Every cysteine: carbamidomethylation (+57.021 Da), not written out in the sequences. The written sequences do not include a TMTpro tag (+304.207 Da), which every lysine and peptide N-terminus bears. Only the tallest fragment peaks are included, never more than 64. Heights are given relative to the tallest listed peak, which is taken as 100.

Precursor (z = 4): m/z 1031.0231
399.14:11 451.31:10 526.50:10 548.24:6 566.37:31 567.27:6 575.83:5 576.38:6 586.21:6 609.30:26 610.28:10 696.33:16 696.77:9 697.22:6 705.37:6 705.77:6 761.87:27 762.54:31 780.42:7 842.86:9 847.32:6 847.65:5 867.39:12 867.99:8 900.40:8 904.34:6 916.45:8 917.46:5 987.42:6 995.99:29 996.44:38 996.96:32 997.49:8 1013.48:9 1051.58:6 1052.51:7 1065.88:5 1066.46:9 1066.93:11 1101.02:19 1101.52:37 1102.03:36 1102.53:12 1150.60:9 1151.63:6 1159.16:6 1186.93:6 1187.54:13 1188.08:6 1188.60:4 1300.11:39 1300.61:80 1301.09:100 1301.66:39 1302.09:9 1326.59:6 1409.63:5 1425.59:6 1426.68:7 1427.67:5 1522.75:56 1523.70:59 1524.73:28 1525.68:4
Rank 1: QDWLGFVDSGLPEGDPLPPLPEGCFALEDVDK
How sure: very likely
Precursor error: -0.1 ppm
Explained intensity: 41%
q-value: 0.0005
Organism: Streptomyces formicae
Matched peaks: 451.31 (y1); 526.50 (b6²⁺); 566.37 (y2); 567.27 (y2+i); 761.87 (b11²⁺); 780.42 (y4); 842.86 (y12²⁺); 847.32 (b4); 904.34 (b5); 996.44 (y15²⁺); 1051.58 (b6); 1052.51 (y16²⁺); 1066.46 (b17²⁺); 1101.52 (y17²⁺); 1150.60 (b7); 1151.63 (b7+i); 1187.54 (y19²⁺); 1300.61 (y21²⁺); 1409.63 (b10); 1522.75 (b11); 1523.70 (b11+i)

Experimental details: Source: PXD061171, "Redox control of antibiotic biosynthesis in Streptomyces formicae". The biological source of the sample is Streptomyces formicae. Conditions of this sample: material: whole-cell biomass; medium: SFM agar; time: 5 days growth. Digest: trypsin. The measurements used Orbitrap Eclipse as the mass spectrometer and CID for fragmentation. Fragment m/z values are accurate only to about 0.5.